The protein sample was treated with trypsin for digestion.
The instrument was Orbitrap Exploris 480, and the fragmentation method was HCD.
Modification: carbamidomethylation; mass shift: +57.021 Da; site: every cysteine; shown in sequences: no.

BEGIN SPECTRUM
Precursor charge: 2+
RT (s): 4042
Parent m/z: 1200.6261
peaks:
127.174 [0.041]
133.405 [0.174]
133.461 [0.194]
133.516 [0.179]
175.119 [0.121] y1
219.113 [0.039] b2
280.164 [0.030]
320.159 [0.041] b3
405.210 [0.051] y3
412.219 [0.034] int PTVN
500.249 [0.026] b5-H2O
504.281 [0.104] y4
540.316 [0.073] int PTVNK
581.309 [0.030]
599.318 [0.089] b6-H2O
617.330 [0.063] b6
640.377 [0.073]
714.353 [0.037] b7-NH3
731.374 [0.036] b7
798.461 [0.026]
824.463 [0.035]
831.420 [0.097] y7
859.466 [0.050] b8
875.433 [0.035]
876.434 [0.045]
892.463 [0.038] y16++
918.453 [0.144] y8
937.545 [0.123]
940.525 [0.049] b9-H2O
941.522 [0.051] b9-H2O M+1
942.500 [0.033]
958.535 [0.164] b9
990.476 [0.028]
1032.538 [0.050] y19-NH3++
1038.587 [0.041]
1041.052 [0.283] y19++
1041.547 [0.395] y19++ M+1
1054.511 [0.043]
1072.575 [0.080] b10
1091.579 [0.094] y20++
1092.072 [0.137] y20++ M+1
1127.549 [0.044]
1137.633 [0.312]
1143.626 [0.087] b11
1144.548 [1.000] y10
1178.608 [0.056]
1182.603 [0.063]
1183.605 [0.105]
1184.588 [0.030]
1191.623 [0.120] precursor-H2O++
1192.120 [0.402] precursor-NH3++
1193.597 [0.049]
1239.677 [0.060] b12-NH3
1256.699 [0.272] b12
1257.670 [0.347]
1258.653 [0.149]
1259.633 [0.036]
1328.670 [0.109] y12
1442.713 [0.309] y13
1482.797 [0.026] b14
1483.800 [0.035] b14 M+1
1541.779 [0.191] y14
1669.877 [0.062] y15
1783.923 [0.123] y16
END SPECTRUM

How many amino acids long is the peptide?
It has 22 residues.

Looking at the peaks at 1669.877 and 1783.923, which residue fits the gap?
Subtraction gives 114.046, which matches the residue mass of asparagine (N) (114.043).

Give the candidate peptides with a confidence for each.
FATPTVNKVNALPESPTEVTER (high)